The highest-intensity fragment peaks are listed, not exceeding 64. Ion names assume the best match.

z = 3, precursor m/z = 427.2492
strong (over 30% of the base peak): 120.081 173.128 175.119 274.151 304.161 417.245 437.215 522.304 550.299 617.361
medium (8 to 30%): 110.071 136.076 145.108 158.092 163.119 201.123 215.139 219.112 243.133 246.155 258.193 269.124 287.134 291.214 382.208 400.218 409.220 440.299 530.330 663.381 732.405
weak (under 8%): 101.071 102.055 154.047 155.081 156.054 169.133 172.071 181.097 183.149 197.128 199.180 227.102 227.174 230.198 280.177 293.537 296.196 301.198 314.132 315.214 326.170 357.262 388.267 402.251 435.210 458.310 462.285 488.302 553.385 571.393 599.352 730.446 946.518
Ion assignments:
175.119  y1 +R
304.161  y2 +E
417.245  y3 +L
530.330  y4 +L
617.361  y5 +S
730.446  y6 +I
274.151  b1 +(+144.10)-E
437.215  b2 +Y
550.299  b3 +L
663.381  b4 +I
158.092  y1-NH3
287.134  y2-NH3
400.218  y3-NH3
599.352  y5-H2O
732.405  b5-H2O
246.155  a1
409.220  a2
522.304  a3
173.128  int IS-CO
199.180  int LI-CO
201.123  int IS
215.139  int LE-CO
227.174  int LI
243.133  int LE
102.055  imm. E
136.076  imm. Y
145.108  tag ion
Peptide call: (+144.10)-EYLISLLER [99%]
Mods: an iTRAQ 4-plex tag on the N-terminus
Elemental formula: C56[13C]3H98N13[15N]O17
Explained intensity: 75%
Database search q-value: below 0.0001
Protein match: EF-hand calcium-binding domain-containing protein 10 (Efcab10, Q9D581)
Location: 41-49
Protein's organism: Mus musculus
Precursor neutral mass: 1278.726 Da
Order not shown by the fragments: none

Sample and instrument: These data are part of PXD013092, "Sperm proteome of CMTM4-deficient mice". Origin (species): Mus musculus. Sample details: material: sperm; itraq mix: Cmtm4 knockout and wild type. Enzyme: trypsin. The peptides were measured on Q Exactive.